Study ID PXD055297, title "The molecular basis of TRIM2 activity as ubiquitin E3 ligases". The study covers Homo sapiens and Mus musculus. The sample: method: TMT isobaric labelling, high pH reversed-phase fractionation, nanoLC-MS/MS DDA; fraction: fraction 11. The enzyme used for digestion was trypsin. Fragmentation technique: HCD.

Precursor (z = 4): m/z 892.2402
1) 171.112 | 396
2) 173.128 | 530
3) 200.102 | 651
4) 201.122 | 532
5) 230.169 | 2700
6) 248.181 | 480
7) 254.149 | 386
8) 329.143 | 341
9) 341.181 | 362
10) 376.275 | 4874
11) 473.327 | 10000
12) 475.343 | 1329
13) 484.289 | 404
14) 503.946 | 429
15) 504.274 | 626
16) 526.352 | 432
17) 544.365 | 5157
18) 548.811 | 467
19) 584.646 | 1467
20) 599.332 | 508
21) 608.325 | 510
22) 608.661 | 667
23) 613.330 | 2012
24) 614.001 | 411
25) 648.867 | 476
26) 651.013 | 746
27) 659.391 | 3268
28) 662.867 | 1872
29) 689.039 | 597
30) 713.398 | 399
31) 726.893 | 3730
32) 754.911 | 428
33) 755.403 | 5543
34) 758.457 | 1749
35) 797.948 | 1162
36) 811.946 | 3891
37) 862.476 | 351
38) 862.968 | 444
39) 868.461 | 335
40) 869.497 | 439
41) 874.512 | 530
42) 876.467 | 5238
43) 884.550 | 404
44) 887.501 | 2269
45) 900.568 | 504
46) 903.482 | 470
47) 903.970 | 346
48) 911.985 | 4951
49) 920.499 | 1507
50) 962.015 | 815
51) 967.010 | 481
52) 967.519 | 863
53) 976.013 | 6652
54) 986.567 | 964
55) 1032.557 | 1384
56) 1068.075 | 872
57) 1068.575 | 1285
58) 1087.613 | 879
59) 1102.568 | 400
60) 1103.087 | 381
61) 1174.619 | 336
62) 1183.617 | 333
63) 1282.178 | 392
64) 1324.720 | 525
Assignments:
- 376.275: y1
- 473.327: y2
- 544.365: y3
- 659.391: y4
- 758.457: y5
- 887.501: y6
- 986.567: y7
- 1087.613: y8
- 484.289: b4++
- 548.811: b5++
- 613.330: b6++
- 1324.720: b7
- 662.867: b7++
- 726.893: b8++
- 755.403: b9++
- 811.946: b10++
- 876.467: b11++
- 584.646: b11+++
- 911.985: b12++
- 608.325: b12+++
- 976.013: b13++
- 651.013: b13+++
- 1032.557: b14++
- 1068.075: b15++
- 1183.617: b18++
- 526.352: y3-H2O
- 869.497: y6-H2O
- 967.010: b13-H2O++
- 1103.087: b16-NH3++
- 1174.619: b18-H2O++
- 1282.178: b20-NH3++
- 171.112: int. GL
- 173.128: int. TV-CO
- 200.102: int. AQ
- 201.122: int. TV
- 329.143: int. EAQ
- 230.169: intact tag
- 608.661: b12+++ isotope
- 967.519: b13-H2O++ isotope
- 1068.575: b15++ isotope
ID: [TMT6plex]-K[TMT6plex]NHEEEVQGLEAQIASSGLTVEVDAPK[TMT6plex]
Assignment confidence: 0.99
Modifications: a TMT 6/10/11-plex tag on the N-terminus, a TMT 6/10/11-plex tag on K1 and a TMT 6/10/11-plex tag on K27 | Calculated mass: 3564.9244 Da | Cleavages seen: 21 of 26 | Measured neutral mass: 3564.932 Da | Residues the ladder does not order: K1-E4, S16-G18